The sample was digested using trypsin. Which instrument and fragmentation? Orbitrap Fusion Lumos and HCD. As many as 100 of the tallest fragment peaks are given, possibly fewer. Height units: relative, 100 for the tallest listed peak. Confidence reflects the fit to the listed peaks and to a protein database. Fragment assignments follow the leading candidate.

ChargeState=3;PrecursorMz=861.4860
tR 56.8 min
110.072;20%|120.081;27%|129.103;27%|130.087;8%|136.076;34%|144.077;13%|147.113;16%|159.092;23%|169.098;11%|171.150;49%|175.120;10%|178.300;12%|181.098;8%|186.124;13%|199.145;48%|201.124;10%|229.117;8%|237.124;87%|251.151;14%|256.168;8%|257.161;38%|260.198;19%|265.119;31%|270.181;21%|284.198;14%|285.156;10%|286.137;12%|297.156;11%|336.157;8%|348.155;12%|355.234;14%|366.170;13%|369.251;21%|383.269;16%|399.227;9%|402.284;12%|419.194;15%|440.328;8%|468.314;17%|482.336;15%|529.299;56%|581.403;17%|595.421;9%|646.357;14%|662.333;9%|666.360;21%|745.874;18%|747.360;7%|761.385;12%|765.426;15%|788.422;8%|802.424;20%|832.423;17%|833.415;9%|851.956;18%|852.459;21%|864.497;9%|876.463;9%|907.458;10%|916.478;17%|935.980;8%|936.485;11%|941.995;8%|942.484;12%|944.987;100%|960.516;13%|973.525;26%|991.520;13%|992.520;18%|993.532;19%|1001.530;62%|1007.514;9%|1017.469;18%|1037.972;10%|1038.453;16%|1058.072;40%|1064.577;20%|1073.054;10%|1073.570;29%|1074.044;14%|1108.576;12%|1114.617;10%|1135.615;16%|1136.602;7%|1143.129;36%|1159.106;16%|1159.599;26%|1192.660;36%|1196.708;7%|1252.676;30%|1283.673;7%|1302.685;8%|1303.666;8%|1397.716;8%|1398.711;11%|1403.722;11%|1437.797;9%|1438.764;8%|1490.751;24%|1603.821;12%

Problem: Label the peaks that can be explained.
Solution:
147.113 y1+
402.284 y3+
646.357 y5+
761.385 y6+
832.423 y7+
960.516 y8+
1302.685 y11+
1403.722 y12+
1490.751 y13+
745.874 y13++
1603.821 y14+
802.424 y14++
851.956 y15++
916.478 y16++
944.987 y17++
1001.530 y18++
1058.072 y19++
1114.617 y20++
1143.129 y21++
1192.660 y22++
199.145 b2+
355.234 b4+
468.314 b5+
581.403 b6+
129.103 y1-H2O+
130.087 y1-NH3+
935.980 y17-H2O++
936.485 y17-NH3++
992.520 y18-H2O++
171.150 a2+
440.328 a5+
256.168 VVG internal
270.181 VGL internal
284.198 GLL internal
369.251 VVGL internal
383.269 VGLL internal
399.227 LGEV internal
852.459 y15++ isotope

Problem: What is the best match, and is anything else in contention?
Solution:
1. VVVGLLLGEVISTNDLKADEDRVK	99%
Another precursor seems to contribute: TYTAYVDLEKDFAAEVVHPGDLK, charge 3, m/z 861.11; its peaks: y2+ 260.198, b2+ 265.119, b3+ 366.170, y5+ 529.299, y6+ 666.360, y7+ 765.426, y8+ 864.497, y10+ 1064.577, y11+ 1135.615, y13+ 1397.716